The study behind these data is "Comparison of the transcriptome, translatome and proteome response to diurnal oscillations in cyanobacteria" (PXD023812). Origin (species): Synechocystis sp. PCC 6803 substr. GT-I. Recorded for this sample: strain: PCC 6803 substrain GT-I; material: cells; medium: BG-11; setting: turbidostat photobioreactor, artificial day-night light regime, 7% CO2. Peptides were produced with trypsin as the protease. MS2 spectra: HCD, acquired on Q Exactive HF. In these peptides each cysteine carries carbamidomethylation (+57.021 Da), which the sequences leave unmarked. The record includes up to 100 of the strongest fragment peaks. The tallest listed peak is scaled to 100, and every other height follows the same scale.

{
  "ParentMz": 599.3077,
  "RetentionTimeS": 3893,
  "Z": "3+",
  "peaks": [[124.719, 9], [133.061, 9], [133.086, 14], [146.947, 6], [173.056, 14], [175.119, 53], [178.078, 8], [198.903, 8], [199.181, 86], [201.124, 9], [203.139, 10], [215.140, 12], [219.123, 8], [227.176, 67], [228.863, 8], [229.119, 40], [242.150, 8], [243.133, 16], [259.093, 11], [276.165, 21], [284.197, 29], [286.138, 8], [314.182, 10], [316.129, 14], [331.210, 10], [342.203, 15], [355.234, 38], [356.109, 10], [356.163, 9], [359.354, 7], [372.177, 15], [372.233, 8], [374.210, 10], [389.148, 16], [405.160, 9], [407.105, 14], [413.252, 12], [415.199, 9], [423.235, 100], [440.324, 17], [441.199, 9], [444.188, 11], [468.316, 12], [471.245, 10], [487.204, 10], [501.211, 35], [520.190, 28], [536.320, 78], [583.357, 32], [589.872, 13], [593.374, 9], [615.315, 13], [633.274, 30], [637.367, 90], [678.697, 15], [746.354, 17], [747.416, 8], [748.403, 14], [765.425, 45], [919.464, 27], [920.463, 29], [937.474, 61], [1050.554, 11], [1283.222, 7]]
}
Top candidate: LLLDCMLGDQTLFTR (99%)
Modifications: only the fixed ones
Formula: C78H130N20O24S2
Calculated monoisotopic mass: 1794.9008 Da
Share of listed intensity explained: 64%
Bonds covered: 10 of 14
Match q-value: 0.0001
Source protein: Glucose-6-phosphate 1-dehydrogenase (zwf, P73411)
Precursor neutral mass: 1794.901 Da
Residues the ladder does not order: L3-C5, G8-D9
Peak labels: 173.06 internal GD | 175.12 y(1) | 199.18 a(2) | 201.12 internal LD-CO | 215.14 internal TL | 227.18 b(2) | 229.12 internal LD | 276.17 y(2) | 286.14 internal LGD | 342.20 internal LLD | 374.21 y(6)-H2O++ | 389.15 internal LDC | 405.16 internal CML | 407.11 internal DCM | 423.24 y(3) | 520.19 internal LDCM | 536.32 y(4) | 615.32 b(5) | 637.37 y(5) | 746.35 b(6) | 747.42 y(6)-H2O | 748.40 y(6)-NH3 | 765.43 y(6) | 919.46 y(8)-H2O | 920.46 y(8)-H2O M+1 | 937.47 y(8) | 1050.55 y(9)